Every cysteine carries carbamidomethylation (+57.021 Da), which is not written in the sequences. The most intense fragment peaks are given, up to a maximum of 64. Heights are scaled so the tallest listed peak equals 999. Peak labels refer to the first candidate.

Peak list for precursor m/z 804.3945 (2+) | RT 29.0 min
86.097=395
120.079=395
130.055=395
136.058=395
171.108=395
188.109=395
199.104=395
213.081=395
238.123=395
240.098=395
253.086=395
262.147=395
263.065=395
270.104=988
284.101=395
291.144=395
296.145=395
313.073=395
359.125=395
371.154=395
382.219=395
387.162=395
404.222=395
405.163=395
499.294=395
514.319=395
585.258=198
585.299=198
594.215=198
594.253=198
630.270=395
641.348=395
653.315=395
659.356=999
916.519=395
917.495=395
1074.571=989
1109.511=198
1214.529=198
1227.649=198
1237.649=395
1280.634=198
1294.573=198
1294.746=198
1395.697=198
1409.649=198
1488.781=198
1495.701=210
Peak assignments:
y4	404.222
y7 +GPT	659.356
y10 +GSL	916.519
y12 +AS	1074.571
y13 +Y	1237.649
y15 +DG	1409.649
b2 +TP	199.104
b4 +DG	371.154
y6-NH3	585.299
y7-H2O	641.348
a2	171.108
immonium L/I	86.097
Candidates:
1) TPDGYASGSLGPTTAGR (prob. 90%)
Chemical formula: C67H106N20O26
Matched intensity: 31%
Bonds covered: 6 of 16
Observed mass: 1606.774 Da
Stretches of unproven order: T1-P2, D3-G4, A6-S7, G8-L10, G11-T13, T14-R17

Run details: Peptides were generated by digestion with trypsin.